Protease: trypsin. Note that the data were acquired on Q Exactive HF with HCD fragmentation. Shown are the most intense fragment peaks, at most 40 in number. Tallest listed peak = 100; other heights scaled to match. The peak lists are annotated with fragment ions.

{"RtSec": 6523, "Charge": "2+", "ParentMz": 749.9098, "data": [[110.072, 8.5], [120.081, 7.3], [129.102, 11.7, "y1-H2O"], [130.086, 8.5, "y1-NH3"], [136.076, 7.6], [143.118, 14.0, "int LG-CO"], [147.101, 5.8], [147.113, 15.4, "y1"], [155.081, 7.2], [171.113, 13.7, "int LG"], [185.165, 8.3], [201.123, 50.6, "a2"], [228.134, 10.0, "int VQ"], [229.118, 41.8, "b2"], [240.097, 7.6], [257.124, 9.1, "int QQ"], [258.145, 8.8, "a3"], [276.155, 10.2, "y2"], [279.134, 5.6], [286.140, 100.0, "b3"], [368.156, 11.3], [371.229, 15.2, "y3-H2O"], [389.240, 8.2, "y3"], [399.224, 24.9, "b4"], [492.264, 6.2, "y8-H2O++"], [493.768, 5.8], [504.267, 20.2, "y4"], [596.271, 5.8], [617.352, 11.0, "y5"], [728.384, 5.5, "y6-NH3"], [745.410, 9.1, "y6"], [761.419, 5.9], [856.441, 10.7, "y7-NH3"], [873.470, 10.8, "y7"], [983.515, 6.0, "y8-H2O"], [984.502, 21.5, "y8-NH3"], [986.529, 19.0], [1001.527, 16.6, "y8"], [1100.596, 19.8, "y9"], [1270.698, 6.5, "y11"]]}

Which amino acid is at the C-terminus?
Residue: lysine (K).

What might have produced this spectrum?
DLGLVQQQIDIEK 0.99

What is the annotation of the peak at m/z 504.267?
The ion at m/z 504.267 is y4, corresponding to the last 4 residues (DIEK), charge 1+.

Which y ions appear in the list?
y1, y2, y3, y4, y5, y6, y7, y8, y9 and y11.

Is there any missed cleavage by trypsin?
No.

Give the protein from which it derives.
Dynein regulatory complex protein 9 (DRC9, A8HQ54), residues 233 to 245 (shared; other genes: 1).